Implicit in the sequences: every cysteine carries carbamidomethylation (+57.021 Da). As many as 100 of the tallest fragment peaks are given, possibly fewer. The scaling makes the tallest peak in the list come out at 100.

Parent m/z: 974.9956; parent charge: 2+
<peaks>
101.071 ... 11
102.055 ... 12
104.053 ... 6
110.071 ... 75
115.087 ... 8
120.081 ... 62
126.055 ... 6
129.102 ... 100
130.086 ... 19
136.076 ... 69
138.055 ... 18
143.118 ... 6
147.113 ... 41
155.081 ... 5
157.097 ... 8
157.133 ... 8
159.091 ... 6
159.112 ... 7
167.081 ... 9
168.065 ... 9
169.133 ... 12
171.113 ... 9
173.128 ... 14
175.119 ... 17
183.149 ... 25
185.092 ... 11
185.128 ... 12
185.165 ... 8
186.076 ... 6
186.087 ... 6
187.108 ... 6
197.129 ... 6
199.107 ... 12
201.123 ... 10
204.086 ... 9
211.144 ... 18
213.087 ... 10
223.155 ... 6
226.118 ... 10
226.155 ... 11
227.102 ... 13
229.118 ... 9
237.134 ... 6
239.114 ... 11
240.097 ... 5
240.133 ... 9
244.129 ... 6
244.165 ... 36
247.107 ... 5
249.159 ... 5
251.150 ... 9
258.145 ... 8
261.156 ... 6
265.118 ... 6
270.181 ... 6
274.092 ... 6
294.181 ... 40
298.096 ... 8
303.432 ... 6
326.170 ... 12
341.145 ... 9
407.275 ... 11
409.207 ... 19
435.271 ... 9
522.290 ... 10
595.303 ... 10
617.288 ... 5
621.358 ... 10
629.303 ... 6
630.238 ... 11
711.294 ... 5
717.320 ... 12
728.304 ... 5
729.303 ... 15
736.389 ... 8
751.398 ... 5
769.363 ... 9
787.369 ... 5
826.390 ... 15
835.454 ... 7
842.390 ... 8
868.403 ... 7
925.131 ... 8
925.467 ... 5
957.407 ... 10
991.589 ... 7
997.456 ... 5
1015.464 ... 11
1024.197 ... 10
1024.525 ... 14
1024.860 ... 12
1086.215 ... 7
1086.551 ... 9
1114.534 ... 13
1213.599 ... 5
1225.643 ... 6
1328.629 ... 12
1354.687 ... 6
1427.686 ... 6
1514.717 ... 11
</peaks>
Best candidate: ALLHCEGSFVVDVIDFK
Posterior probability: 99%
PTMs: only the fixed ones
Molecular formula: C89H137N21O26S
Error: +0.1 ppm
Share of listed intensity explained: 43%
Bond coverage: 14 of 16
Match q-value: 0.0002
Assignments: y1-H2O+ at 129.102 | imm H at 110.071 | imm F at 120.081 | y1+ at 147.113 | y2+ at 294.181 | y3+ at 409.207 | y1-NH3+ at 130.086 | y14++ at 826.390 | b10+ at 1114.534 | b2+ at 185.128 | imm E at 102.055 | b12+ at 1328.629 | b9+ at 1015.464 | y13+ at 1514.717 | a4+ at 407.275 | b5+ at 595.303 | y4+ at 522.290 | y5+ at 621.358 | b4+ at 435.271 | y6+ at 736.389 | a2+ at 157.133 | y7+ at 835.454 | b8+ at 868.403 | y11+ at 1225.643 | b13+ at 1427.686 | y12+ at 1354.687 | b9-H2O+ at 997.456 | b11+ at 1213.599

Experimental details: Enzymatic digestion was performed using trypsin. MS instrument: Q Exactive HF-X.